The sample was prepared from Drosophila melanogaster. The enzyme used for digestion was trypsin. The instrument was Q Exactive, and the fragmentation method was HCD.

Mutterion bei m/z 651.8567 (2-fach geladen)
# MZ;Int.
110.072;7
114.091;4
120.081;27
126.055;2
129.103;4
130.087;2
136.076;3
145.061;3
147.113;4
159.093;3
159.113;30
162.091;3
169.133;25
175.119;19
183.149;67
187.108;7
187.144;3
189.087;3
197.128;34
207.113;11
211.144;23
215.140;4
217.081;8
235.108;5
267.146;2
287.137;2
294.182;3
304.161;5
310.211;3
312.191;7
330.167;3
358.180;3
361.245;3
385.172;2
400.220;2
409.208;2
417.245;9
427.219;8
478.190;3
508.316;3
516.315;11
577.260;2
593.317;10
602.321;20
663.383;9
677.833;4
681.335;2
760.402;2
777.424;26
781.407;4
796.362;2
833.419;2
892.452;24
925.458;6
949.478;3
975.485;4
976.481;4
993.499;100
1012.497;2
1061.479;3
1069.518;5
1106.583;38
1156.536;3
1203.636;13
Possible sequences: {"VPITDNFVIER": "99%"}
Formula: C59H95N15O18; Calculated monoisotopic mass: 1301.6980 Da; Explained intensity: 79%; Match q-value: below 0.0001; From protein: Large ribosomal subunit protein uL30 (RpL7, P32100); Location: 170-180; Protein's organism: Drosophila melanogaster; Order not shown by the fragments: none
Peak assignments:
175.119 → y1+
304.161 → y2+
417.245 → y3+
516.315 → y4+
663.383 → y5+
777.424 → y6+
892.452 → y7+
993.499 → y8+
1106.583 → y9+
1203.636 → y10+
602.321 → y10++
197.128 → b2+
310.211 → b3+
287.137 → y2-NH3+
400.220 → y3-NH3+
760.402 → y6-NH3+
975.485 → y8-H2O+
976.481 → y8-NH3+
593.317 → y10-H2O++
169.133 → a2+
183.149 → int PI-CO
187.144 → int IT-CO
189.087 → int TD-CO
211.144 → int PI
215.140 → int IT
217.081 → int TD
294.182 → int PIT-H2O
312.191 → int PIT
330.167 → int ITD
427.219 → int PITD
478.190 → int TDNF
120.081 → immonium F